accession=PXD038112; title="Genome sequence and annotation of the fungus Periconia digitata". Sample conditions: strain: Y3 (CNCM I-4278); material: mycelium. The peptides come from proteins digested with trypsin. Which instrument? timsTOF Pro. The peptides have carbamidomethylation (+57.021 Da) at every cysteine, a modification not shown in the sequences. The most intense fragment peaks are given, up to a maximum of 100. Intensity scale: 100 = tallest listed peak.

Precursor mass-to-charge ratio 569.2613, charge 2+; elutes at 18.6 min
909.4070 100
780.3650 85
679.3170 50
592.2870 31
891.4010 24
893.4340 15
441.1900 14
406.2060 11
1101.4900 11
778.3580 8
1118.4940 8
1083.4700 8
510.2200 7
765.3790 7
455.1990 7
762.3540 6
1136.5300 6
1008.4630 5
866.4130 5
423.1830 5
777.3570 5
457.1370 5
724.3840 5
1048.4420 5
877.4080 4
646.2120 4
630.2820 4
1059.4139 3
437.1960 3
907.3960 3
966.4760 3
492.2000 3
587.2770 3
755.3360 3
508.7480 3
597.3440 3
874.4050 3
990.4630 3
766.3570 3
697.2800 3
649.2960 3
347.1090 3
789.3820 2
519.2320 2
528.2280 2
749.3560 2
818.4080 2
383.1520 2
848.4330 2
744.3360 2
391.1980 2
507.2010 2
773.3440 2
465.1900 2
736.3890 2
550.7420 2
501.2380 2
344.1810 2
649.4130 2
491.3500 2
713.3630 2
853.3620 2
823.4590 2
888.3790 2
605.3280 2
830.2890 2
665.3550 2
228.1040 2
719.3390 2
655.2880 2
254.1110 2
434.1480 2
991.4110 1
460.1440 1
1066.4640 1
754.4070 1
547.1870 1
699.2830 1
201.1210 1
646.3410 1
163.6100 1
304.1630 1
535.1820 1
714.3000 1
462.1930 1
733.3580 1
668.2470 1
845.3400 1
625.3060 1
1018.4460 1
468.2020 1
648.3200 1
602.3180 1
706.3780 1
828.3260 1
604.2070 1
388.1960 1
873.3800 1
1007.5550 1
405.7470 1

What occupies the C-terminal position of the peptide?
It is lysine (K).

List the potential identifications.
- EVETSWCVK | 99%

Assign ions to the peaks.
201.12 -> a2 | 388.20 -> y3-H2O | 406.21 -> y3 | 434.15 -> internal-SWC | 441.19 -> b4-H2O | 528.23 -> b5-H2O | 592.29 -> y4 | 679.32 -> y5 | 714.30 -> b6-H2O | 762.35 -> y6-H2O | 780.37 -> y6 | 891.40 -> y7-H2O | 909.41 -> y7 | 990.46 -> y8-H2O | 991.41 -> b8

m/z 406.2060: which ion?
It is y3 at m/z 406.2060: the last 3 residues (CVK), charge 1+.